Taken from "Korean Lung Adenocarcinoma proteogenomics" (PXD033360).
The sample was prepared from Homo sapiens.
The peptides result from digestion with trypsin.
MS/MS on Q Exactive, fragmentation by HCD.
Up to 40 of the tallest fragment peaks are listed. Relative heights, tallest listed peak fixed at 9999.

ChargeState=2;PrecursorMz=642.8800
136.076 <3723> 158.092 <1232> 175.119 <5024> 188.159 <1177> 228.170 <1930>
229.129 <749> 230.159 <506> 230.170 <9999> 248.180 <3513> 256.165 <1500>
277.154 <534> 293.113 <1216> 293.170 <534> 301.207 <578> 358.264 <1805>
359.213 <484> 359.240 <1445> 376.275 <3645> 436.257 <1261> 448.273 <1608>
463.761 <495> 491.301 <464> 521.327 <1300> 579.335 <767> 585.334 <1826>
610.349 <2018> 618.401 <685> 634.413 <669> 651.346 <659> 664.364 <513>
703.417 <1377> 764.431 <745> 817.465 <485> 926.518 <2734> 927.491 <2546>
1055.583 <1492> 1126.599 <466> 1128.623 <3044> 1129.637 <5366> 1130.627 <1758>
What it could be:
#1 [TMT6plex]-KYLYEIAR [0.55]
#2 K[TMT6plex]YLYEIAR [0.25]
#3 none of these [0.20]
The fragments leave the site open.
Observed mass: 1283.745 Da
Annotation (first sequence):
- 175.119: y1
- 359.240: y3
- 651.346: y5
- 764.431: y6
- 927.491: y7
- 358.264: b1
- 521.327: b2
- 634.413: b3
- 926.518: b5
- 463.761: b5^2
- 158.092: y1-17
- 229.129: y2-17
- 136.076: imm(Y)
- 230.170: whole tag